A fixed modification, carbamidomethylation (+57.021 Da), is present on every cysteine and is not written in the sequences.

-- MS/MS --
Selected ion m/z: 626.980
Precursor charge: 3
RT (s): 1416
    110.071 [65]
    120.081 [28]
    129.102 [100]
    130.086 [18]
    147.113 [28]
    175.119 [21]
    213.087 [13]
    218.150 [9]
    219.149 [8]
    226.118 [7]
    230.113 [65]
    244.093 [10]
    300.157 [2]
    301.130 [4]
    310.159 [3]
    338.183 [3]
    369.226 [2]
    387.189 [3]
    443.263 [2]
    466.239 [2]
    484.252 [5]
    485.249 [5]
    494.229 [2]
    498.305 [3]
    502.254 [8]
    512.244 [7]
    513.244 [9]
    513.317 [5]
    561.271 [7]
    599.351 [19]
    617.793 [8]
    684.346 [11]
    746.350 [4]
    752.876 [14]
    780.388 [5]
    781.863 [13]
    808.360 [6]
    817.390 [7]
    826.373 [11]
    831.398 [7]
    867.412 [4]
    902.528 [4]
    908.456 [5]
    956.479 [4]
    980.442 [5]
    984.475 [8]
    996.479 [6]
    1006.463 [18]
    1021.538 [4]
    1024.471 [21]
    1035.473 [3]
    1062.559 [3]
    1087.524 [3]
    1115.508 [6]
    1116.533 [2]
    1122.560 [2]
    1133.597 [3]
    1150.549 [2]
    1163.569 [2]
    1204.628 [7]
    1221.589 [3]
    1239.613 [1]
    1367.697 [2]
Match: SSSLHYAACFGRPQVAK
Chance of being right: 99%
Next best: none
Modified residues: only the fixed ones | Chemical formula: C82H127N25O24S | Monoisotopic mass: 1877.9207 Da | Bond coverage: 9 of 16 | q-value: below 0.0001 | From protein: E3 ubiquitin-protein ligase HECTD1 (HECTD1, Q9ULT8) | Taxon: Homo sapiens | Neutral mass: 1877.918 Da | Residues the ladder does not order: S1-L4, F10-Q14
Peak assignments: 129.102 [y1-18] | 110.071 [imm H] | 120.081 [imm F] | 147.113 [y1] | 130.086 [y1-17] | 752.876 [y13^2+] | 781.863 [b14^2+] | 684.346 [y12^2+] | 244.093 [b3-18] | 218.150 [y2] | 512.244 [b5] | 831.398 [b15^2+] | 817.390 [b8] | 1204.628 [y11] | 485.249 [LHYA internal] | 484.252 [a5] | 746.350 [b7] | 902.528 [y8] | 338.183 [SLH internal] | 1133.597 [y10] | 1062.559 [y9] | 494.229 [b5-18] | 1367.697 [y12]

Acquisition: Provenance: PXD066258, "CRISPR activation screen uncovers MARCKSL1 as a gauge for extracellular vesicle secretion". Sampled organism(s): Homo sapiens. Digest: trypsin. Fragmentation | HCD.